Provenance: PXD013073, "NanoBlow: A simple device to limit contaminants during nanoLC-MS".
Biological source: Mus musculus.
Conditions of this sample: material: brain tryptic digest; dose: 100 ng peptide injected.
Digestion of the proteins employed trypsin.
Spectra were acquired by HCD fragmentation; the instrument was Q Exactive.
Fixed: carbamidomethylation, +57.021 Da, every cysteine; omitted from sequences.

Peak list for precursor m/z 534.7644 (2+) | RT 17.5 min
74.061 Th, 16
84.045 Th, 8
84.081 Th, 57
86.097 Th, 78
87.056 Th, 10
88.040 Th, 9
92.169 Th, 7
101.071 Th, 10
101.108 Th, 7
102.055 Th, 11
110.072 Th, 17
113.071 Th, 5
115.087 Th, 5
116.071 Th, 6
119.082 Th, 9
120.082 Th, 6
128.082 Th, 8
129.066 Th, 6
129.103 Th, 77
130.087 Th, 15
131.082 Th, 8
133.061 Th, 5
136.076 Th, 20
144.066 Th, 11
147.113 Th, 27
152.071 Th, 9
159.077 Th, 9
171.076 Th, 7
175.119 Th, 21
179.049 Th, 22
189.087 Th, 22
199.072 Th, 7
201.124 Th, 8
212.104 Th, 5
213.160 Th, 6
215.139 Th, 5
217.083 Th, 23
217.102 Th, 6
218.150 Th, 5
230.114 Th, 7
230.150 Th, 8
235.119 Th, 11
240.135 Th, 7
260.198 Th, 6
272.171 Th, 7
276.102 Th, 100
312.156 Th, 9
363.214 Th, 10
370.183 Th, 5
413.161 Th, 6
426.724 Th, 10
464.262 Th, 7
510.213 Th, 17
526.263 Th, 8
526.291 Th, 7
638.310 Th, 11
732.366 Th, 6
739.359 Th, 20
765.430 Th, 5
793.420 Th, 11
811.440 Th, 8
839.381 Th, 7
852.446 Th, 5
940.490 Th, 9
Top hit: DTLTKPHPC
P(correct): 0.99
Next best: none found
Calculated mass: 1067.5070 Da
Precursor mass error: +6.8 ppm
Explained intensity: 55%
Bonds covered: 7 of 8
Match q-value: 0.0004
Taxon: Mus musculus
Measured neutral mass: 1067.514 Da
Order not shown by the fragments: D1-T2
Fragment annotation: 74.06 T immonium, 84.08 K-NH3 immonium, 86.10 L/I immonium, 88.04 a1+, 101.11 K immonium, 110.07 H immonium, 179.05 y1+, 189.09 a2+, 199.07 b2-H2O+, 215.14 internal TL, 217.08 b2+, 230.15 internal TK, 235.12 internal PH, 276.10 y2+, 312.16 b3-H2O+, 363.21 internal KPH, 370.18 y6++, 413.16 y3+, 426.72 y7++, 464.26 internal TKPH, 510.21 y4+, 638.31 y5+, 739.36 y6+, 765.43 a7+, 793.42 b7+, 852.45 y7+